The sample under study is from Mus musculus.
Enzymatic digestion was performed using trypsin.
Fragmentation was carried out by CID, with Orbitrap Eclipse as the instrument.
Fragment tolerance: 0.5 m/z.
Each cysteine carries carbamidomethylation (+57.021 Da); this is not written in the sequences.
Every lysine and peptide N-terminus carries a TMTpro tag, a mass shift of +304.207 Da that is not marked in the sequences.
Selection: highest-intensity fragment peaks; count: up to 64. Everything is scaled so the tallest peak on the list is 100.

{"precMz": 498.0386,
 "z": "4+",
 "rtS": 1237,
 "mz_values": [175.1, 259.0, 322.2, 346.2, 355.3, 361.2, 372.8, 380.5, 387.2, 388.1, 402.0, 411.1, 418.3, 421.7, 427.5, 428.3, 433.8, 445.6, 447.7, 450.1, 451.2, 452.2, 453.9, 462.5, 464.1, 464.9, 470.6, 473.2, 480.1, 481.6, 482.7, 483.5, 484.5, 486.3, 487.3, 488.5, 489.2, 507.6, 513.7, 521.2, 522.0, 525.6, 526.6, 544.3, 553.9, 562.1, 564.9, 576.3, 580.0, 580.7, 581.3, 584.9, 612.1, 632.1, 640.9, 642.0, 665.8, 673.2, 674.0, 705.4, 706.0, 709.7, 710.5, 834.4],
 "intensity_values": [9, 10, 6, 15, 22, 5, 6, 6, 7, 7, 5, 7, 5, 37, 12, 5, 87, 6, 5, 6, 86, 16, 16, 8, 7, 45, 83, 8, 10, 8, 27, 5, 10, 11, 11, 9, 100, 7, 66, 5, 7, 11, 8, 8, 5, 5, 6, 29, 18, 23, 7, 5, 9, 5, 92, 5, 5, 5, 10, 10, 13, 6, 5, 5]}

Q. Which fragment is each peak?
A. 451.2 -> y1; 580.0 -> y2; 355.3 -> y3++; 470.6 -> y5++; 513.7 -> y6++; 433.8 -> b2++; 525.6 -> b4++; 576.3 -> b5++; 640.9 -> b6++; 705.4 -> b7++; 452.2 -> y1 13C

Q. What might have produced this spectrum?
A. EKPSTEEEK
Confidence: 0.99